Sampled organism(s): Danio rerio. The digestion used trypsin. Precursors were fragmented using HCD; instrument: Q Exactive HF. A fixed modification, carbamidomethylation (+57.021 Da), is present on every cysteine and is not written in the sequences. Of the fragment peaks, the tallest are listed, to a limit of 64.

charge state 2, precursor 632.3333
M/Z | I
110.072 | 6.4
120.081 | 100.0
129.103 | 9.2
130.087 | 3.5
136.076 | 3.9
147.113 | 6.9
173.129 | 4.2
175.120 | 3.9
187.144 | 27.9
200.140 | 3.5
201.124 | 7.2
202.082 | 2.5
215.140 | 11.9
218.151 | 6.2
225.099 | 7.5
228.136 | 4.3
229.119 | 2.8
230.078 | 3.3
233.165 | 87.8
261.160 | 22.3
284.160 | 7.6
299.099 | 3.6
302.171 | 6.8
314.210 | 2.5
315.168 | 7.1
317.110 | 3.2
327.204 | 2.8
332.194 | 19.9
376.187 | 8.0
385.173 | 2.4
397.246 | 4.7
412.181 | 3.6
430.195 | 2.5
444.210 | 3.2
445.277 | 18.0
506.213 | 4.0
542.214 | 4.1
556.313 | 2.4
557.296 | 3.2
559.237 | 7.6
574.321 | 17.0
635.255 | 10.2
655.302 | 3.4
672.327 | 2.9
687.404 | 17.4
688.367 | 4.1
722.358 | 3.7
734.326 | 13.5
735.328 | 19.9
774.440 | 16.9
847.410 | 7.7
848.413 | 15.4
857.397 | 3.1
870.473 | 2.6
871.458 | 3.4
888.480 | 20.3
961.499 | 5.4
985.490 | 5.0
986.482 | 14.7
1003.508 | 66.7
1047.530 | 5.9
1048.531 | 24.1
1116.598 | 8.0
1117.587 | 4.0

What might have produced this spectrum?
FLDNSLEINAK - 99%

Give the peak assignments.
  147.113 y1
  218.151 y2
  332.194 y3
  445.277 y4
  574.321 y5
  687.404 y6
  774.440 y7
  888.480 y8
  1003.508 y9
  1116.598 y10
  261.160 b2
  376.187 b3
  129.103 y1-H2O
  130.087 y1-NH3
  200.140 y2-H2O
  201.124 y2-NH3
  315.168 y3-NH3
  556.313 y5-H2O
  557.296 y5-NH3
  870.473 y8-H2O
  871.458 y8-NH3
  985.490 y9-H2O
  986.482 y9-NH3
  233.165 a2
  202.082 int(NS)
  228.136 int(IN)
  229.119 int(LD)
  230.078 int(DN)
  299.099 int(DNS-H2O)
  317.110 int(DNS)
  430.195 int(LDNS)
  444.210 int(NSLE)
  120.081 F immonium

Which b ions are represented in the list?
b2 and b3.